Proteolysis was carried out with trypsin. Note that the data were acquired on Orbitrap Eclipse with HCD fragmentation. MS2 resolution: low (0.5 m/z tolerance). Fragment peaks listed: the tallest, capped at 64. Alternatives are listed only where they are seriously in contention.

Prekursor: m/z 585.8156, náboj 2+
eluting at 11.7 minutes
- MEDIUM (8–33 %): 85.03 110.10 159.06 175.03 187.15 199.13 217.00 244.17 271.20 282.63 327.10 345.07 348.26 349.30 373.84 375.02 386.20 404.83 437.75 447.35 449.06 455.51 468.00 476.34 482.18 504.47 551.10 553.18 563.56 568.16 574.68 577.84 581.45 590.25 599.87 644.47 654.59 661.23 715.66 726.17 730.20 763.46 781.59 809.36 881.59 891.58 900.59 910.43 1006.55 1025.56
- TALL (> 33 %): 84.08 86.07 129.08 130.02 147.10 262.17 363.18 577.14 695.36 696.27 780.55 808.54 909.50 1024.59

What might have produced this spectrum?
RNPNVNLTDK (0.99)

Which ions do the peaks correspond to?
immonium L/I 86.07; a1 or y1-H2O 129.08; y1 147.10; y2-H2O 244.17; y2 262.17; b2 271.20; y3 363.18; y4 476.34; b4 482.18; parent-H2O^2+ 577.14; b5 581.45; y5 590.25; b6 695.36; b6 13C 696.27; b7 808.54; b7 13C 809.36; b8-H2O 891.58; y8 900.59; b8 909.50; b8 13C 910.43; b9-H2O 1006.55; b9 1024.59; b9 13C 1025.56

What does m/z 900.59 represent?
The signal at m/z 900.59 corresponds to y8, namely the last 8 residues (PNVNLTDK), charge 1+.